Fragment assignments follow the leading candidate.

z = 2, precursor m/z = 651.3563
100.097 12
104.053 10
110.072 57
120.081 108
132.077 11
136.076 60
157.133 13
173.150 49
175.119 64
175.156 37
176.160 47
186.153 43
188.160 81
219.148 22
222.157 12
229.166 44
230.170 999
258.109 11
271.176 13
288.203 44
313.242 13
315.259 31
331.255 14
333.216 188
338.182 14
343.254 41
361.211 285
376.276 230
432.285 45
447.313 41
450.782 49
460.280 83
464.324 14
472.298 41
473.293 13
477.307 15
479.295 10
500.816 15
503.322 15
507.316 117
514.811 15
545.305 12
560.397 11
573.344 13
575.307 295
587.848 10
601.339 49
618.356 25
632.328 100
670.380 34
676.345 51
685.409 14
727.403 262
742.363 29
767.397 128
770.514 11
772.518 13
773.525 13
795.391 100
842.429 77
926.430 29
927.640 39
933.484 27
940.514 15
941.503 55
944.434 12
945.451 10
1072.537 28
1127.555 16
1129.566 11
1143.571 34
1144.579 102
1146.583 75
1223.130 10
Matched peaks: whole tag (230.17); b(3) (575.31); b(1) (361.21); y(4) (727.40); y(1) (376.28); a(1) (333.22); a(5) (767.40); y(2) (507.32); b(5) (795.39); b(4) (632.33); b(2) (460.28); y(5) (842.43); Y immonium (136.08); y(6) (941.50); a(2) (432.29); y(3) (670.38); b(6) (926.43); M immonium (104.05)
Top hit: [+229.1629]-MVDGYMK[+229.1629] - confident
Mods: a TMT 6/10/11-plex tag on the N-terminus and a TMT 6/10/11-plex tag on K7 | Chemical formula: C52[13C]8H98N10[15N]2O15S2 | Calculated monoisotopic mass: 1300.6925 Da | Mass error: +4.2 ppm | Intensity explained: 65% | Bond coverage: 6 of 6 | Protein's organism: Mus musculus | Neutral mass: 1300.698 Da

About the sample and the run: Organism of origin: Mus musculus. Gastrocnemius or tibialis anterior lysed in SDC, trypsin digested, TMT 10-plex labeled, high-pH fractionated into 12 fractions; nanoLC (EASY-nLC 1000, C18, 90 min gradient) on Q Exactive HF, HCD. For digestion, trypsin was used. Spectra from Q Exactive HF.